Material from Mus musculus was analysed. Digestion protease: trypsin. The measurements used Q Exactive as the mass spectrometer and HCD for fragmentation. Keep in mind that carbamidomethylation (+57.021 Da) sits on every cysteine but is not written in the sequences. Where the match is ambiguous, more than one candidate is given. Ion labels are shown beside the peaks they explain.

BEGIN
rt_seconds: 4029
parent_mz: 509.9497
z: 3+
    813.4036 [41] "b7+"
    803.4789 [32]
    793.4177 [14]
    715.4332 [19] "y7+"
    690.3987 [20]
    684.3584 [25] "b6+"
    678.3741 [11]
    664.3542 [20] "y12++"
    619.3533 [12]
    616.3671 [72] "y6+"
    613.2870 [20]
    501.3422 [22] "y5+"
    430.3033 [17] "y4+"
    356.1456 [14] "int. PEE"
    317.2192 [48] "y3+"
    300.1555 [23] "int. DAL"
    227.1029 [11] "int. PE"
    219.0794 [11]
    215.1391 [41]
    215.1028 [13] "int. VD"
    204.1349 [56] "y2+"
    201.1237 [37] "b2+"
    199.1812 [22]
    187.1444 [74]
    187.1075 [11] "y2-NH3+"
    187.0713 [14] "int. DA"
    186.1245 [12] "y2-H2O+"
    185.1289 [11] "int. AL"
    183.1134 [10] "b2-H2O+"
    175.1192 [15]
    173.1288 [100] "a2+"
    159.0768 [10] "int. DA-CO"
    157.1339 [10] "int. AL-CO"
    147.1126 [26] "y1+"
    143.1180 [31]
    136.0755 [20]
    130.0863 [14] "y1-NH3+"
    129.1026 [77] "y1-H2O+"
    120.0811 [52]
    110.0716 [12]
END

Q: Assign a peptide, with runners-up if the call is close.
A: SLKPEEEVDALLGK (prob. 0.99)

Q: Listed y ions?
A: y1, y2, y3, y4, y5, y6, y7 and y12.